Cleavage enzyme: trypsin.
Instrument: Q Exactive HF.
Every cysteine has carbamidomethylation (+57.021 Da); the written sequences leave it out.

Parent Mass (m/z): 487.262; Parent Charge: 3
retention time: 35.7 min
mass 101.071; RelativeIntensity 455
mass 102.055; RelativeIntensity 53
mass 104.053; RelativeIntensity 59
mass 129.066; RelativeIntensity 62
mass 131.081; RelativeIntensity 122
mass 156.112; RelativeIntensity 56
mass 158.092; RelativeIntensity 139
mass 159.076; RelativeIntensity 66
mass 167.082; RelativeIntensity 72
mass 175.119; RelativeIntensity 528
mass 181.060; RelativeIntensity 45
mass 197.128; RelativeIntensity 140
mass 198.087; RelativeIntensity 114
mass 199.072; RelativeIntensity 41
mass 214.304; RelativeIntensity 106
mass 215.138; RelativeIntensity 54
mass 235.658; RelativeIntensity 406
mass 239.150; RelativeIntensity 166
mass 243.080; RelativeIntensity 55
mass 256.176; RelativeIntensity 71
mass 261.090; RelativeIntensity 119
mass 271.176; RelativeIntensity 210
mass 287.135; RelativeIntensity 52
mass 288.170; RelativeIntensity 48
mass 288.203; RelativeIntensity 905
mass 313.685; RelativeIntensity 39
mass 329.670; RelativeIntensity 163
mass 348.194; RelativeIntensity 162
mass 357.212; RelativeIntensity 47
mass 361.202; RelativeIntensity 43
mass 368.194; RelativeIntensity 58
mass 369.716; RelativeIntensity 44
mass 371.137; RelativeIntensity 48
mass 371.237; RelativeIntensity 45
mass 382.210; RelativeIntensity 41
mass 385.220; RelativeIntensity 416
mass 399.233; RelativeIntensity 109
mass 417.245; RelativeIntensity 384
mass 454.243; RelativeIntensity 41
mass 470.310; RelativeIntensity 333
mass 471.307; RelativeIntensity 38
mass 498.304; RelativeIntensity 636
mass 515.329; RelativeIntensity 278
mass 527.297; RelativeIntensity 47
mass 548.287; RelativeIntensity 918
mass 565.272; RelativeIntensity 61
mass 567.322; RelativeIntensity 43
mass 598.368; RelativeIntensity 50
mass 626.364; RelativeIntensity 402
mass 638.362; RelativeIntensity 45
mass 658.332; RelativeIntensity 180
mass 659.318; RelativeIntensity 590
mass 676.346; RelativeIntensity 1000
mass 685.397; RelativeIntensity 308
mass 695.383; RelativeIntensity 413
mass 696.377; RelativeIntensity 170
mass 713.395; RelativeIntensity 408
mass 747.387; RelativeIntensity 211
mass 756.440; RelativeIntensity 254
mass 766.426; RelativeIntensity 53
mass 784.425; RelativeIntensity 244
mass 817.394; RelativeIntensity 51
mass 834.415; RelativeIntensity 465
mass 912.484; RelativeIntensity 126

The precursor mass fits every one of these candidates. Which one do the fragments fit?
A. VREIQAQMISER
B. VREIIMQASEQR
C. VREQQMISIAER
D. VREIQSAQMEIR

The answer is D. Matched b and y fragment ions: 7 for A, 4 for B, 3 for C and 15 for D.

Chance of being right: 0.99
Assignments:
ion	m/z
y1	175.119
y2	288.203
y3	417.245
y4	548.287
y5	676.346
y6	747.387
y7	834.415
b2	256.176
b3	385.220
b4	498.304
b5	626.364
b5(2+)	313.685
b6	713.395
b7	784.425
b8	912.484
y1-NH3	158.092
y2-NH3	271.176
y3-H2O	399.233
y5-H2O	658.332
y5-NH3	659.318
y5-H2O(2+)	329.670
y7-NH3	817.394
b2-NH3	239.150
b3-NH3	368.194
b6-H2O	695.383
b6-H2O(2+)	348.194
b7-H2O	766.426
a4	470.310
a5	598.368
a6	685.397
a7	756.440
internal SA-CO	131.081
internal SA	159.076
internal ME-H2O	243.080
internal ME	261.090
internal QSA	287.135
internal REIQ	527.297
imm Q	101.071
imm E	102.055
imm M	104.053